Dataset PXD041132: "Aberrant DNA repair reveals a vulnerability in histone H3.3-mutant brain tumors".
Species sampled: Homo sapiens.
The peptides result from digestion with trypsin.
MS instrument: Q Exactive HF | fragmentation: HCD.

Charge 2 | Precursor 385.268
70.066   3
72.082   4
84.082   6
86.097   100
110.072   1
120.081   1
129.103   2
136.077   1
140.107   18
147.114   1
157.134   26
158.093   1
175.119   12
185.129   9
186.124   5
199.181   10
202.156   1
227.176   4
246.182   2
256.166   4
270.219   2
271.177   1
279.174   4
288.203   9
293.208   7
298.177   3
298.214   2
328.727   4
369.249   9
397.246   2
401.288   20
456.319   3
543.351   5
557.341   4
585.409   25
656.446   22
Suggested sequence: LIAALLR
Confidence: likely
Observed mass: 768.521 Da
Fragment ions:
86.097  L/I immonium
157.134  int(IA-CO)
158.093  y1-NH3
175.119  y1
185.129  int(IA)
199.181  a2
227.176  b2
256.166  int(IAA)
270.219  a3
271.177  y2-NH3
288.203  y2
298.214  b3
328.727  y6++
369.249  b4
401.288  y3
656.446  y6